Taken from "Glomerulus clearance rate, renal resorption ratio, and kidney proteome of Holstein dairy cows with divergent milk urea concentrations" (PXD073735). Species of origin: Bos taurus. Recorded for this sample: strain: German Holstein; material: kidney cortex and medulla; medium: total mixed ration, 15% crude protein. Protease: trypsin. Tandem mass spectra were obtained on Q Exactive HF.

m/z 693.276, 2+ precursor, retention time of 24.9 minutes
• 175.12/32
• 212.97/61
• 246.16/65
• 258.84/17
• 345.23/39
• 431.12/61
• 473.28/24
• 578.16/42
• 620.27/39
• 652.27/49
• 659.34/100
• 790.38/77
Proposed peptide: EGDM(ox)M(ox)MGEQVAR (prob. 0.99)
Theoretical neutral mass: 1384.5421 Da
Species: Bos taurus
Precursor neutral mass: 1384.537 Da
Fragment ions: 175.12 y1, 246.16 y2, 345.23 y3, 473.28 y4, 659.34 y6, 790.38 y7, 431.12 b4-H2O, 578.16 b5-H2O